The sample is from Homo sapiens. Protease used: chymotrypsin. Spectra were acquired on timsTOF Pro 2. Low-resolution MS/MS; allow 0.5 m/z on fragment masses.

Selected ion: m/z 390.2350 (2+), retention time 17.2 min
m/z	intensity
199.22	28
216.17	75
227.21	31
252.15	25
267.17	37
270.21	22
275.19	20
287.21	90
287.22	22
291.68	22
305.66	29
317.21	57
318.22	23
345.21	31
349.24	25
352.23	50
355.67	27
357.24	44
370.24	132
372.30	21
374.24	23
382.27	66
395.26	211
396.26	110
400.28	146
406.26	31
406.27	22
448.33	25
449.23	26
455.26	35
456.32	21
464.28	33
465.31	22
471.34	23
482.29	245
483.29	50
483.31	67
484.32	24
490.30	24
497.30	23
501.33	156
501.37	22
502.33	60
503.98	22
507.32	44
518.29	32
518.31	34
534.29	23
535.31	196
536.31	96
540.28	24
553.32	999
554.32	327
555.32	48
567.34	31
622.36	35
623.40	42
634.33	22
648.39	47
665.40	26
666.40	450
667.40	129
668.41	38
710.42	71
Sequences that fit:
  IIASKTF: 99%
Modifications: none; Formula: C37H62N8O10; Calculated monoisotopic mass: 778.4589 Da; Precursor mass error: -4.4 ppm; Explained intensity: 56%; Backbone bonds with an ion: 5 of 6; Source protein: Glucose-6-phosphate isomerase (GPI, P06744); Position in protein: 207-213; Order taken from the database: T6-F7
Annotation: [(199.22, "a2"), (227.21, "b2"), (267.17, "y2"), (270.21, "a3"), (395.26, "y3"), (464.28, "y4-H2O"), (482.29, "y4"), (483.29, "y4 isotope"), (535.31, "y5-H2O"), (553.32, "y5"), (554.32, "y5 isotope"), (648.39, "y6-H2O"), (666.40, "y6"), (667.40, "y6 isotope")]